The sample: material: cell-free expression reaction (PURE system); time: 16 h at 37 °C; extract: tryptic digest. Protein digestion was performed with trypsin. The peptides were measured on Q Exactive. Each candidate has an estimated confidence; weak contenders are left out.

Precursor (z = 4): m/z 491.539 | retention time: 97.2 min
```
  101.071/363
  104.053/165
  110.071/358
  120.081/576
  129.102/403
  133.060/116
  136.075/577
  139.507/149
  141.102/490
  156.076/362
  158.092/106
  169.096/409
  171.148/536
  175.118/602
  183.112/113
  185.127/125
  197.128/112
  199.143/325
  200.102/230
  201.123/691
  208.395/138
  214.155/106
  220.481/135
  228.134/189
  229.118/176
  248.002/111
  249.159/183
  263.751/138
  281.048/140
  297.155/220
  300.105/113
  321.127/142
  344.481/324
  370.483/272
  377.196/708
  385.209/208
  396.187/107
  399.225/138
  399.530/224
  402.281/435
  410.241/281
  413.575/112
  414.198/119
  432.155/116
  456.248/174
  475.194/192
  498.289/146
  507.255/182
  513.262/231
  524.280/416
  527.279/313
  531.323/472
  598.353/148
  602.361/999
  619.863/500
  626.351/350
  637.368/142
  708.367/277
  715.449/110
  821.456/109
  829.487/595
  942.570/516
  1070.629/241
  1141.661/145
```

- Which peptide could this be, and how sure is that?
  VVADIAGVPAQINIAEVRK (near certain, 99%)

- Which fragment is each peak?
  101.071 [imm. Q], 129.102 [y1-18], 171.148 [a2], 199.143 [b2], 228.134 [int. AGV], 297.155 [int. PAQ], 385.209 [b4], 399.225 [int. VADI], 402.281 [y3], 410.241 [int. PAQI], 413.575 [y11^3], 498.289 [b5], 524.280 [int. PAQIN], 531.323 [y4], 598.353 [a7], 602.361 [y5], 619.863 [y11^2], 626.351 [b7], 637.368 [int. PAQINI], 715.449 [y6], 829.487 [y7], 942.570 [y8], 1070.629 [y9], 1141.661 [y10]

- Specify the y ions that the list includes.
  y3, y4, y5, y6, y7, y8, y9, y10 and y11.

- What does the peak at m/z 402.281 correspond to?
  Ion: y3. m/z: 402.281. Corresponds to the last 3 residues (VRK), charge 1+.